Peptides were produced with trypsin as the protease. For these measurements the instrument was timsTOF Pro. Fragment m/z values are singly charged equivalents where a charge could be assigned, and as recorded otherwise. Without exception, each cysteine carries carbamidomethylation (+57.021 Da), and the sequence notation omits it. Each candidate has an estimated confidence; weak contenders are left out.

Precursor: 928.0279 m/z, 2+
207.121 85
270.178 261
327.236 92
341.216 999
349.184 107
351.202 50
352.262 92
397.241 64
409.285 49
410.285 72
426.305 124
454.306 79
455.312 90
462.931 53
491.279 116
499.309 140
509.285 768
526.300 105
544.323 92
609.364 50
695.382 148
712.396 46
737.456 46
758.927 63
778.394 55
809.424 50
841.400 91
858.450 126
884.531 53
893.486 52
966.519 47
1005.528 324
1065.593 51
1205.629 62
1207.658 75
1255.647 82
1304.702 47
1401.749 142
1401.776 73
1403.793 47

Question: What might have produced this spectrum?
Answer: GLVAIPVSIFYSVPHQK - 99%

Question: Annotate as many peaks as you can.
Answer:
- b3, 270.178
- b4, 341.216
- a5, 426.305
- b5, 454.306
- y4, 509.285
- y6, 695.382
- b8, 737.456
- y7, 858.450
- y8, 1005.528
- y10, 1205.629
- y11, 1304.702
- y12, 1401.749

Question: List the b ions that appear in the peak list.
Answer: b3, b4, b5 and b8.

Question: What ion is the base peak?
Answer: m/z 341.216 is assigned as b4, that is, the first 4 residues (GLVA), charge 1+.

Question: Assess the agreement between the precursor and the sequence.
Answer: The theoretical m/z is 928.0275, which gives an error of +0.5 ppm.